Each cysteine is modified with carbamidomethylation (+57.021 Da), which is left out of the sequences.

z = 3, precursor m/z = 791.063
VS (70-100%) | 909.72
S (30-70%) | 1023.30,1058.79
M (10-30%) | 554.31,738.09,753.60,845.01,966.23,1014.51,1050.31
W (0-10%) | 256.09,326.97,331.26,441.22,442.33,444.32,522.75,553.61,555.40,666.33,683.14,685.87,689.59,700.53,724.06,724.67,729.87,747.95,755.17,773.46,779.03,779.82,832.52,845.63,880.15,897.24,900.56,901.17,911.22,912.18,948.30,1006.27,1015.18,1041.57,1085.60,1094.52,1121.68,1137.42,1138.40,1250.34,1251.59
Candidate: (ac)-AAAANLEDVPSMDLMNELLRR
Est. probability: 99%
Mods: acetylation on the N-terminus
Intensity explained: 78%
Cleavages seen: 10 of 20
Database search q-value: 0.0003
From protein: Adenylate kinase 4 (ADK-B, Q08480)
Location: 2-22
Species: Oryza sativa
Precursor neutral mass: 2370.167 Da
Order not fixed by the main ion series: D8-V9, P10-L18
Identified fragments: b3 (256.09), b4 (326.97), y2 (331.26), b5 (441.22), b5 13C (442.33), y3 (444.32), b6 (554.31), b6 13C (555.40), b7 (683.14), y19^3+ (729.87), y12^2+ (738.09), y20^3+ (753.60), y14^2+ (845.01), b9 (897.24), y15-18^2+ (900.56), y15^2+ (909.72), y16^2+ (966.23), y17^2+ (1023.30), y18-17^2+ (1050.31), y18^2+ (1058.79)

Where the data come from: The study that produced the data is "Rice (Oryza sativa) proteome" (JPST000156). Organism of origin: Oryza sativa. The sample: material: undifferentiated cultured cells; extract: tryptic digest. Proteolysis was carried out with trypsin. Which instrument? LTQ Orbitrap. Expect fragment mass errors of up to 0.5 m/z.